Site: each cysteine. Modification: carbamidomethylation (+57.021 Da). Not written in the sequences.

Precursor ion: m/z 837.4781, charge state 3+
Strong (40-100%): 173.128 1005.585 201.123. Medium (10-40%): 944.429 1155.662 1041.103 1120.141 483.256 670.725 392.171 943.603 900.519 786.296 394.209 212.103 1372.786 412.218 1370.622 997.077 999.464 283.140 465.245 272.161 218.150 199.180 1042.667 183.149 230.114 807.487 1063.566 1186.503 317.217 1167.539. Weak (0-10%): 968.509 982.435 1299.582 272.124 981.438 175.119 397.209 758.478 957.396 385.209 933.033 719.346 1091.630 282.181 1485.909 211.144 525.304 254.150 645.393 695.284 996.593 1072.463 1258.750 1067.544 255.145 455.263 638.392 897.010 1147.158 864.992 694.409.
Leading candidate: SLAGTAPIADKLNTDVGKLNTLVAK (0.99)
Modifications: none | Elemental formula: C110H192N30O36 | Calculated monoisotopic mass: 2509.4116 Da | Precursor mass error: +0.4 ppm | Explained intensity: 65% | Cleavages seen: 16 of 24 | Protein match: Lipoprotein (FRAAL1402, Q0RQW2) | Protein's organism: Frankia alni | Observed mass: 2509.412 Da | Order not fixed by the main ion series: S1-L2, P7-I8, K11-L12, T14-D15, G17-K18, N20-L22, A24-K25
Ions assigned:
218.150	y2+
317.217	y3+
645.393	y6+
758.478	y7+
943.603	y9+
1042.667	y10+
1258.750	y12+
1372.786	y13+
807.487	y15++
864.992	y16++
900.519	y17++
1005.585	y19++
1041.103	y20++
1091.630	y21++
1120.141	y22++
1155.662	y23++
201.123	b2+
272.161	b3+
1147.158	b23++
996.593	y19-H2O++
997.077	y19-NH3++
254.150	b3-H2O+
412.218	b5-H2O+
483.256	b6-H2O+
173.128	a2+
183.149	PI-CO internal
211.144	PI internal
212.103	AGT-H2O internal
230.114	AGT internal
272.124	DVG internal
282.181	API internal
397.209	PIAD internal
525.304	PIADK internal
638.392	PIADKL internal
Another precursor seems to contribute: LLDGVQPGSYLALNDGTHGEDVDK (3+, m/z 838.41): y10+ 1072.463, y11+ 1186.503, y12+ 1299.582, y13+ 1370.622

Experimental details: Sample species: Frankia alni ACN14a. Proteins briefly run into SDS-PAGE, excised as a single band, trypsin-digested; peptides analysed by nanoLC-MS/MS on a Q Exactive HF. Experimental condition: strain: ACN14a. The protein sample was treated with trypsin for digestion.